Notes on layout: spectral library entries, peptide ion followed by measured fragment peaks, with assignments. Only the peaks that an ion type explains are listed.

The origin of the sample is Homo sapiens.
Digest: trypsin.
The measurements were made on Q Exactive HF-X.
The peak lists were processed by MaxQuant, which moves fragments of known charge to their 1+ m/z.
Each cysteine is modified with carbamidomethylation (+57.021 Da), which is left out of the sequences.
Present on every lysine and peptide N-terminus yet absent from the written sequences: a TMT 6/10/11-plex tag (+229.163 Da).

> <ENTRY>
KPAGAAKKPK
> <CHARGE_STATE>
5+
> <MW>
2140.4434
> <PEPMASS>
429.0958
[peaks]
m/z:230.170; RelativeIntensity:65.9; ion:tag ion
m/z:376.276; RelativeIntensity:7.5; ion:y1
m/z:473.329; RelativeIntensity:15.6; ion:y2
m/z:559.433; RelativeIntensity:57.7; ion:a1
m/z:587.428; RelativeIntensity:38.6; ion:b1
m/z:1386.942; RelativeIntensity:12.1; ion:y7
m/z:1457.977; RelativeIntensity:15.1; ion:y8
m/z:1555.030; RelativeIntensity:100.0; ion:y9
Reliability: firm, 99%